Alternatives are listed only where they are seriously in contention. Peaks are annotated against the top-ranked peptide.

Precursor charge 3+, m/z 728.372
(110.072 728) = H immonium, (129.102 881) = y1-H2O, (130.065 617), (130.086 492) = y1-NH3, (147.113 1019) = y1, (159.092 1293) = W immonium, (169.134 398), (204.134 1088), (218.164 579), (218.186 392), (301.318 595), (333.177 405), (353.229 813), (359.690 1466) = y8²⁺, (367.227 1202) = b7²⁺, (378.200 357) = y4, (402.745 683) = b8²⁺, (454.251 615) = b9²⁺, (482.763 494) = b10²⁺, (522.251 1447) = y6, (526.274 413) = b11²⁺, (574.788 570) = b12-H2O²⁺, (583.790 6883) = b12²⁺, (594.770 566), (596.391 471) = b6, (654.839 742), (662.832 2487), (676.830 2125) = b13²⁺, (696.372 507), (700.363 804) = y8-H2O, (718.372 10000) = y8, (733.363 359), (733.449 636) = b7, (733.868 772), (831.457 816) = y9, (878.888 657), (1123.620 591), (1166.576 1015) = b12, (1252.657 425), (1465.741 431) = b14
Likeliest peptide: LAARLAHACGSDWIPVGSSGSK [secure]
Formula: C94H151N29O29S
Theoretical neutral mass: 2182.0953 Da
Bonds covered: 12 of 21
Measured neutral mass: 2182.094 Da
Residues whose order the peaks leave open: L1-A6, P15-V16, G17-S18, S19-S21

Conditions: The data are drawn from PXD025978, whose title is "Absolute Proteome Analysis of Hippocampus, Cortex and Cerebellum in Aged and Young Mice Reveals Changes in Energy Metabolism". Sample from Mus musculus. Conditions of this sample: strain: C57BL/10J; extract: SDS lysate, MED FASP LysC and trypsin digest. Digested with trypsin. Tandem mass spectra were obtained on Q Exactive HF by means of HCD fragmentation.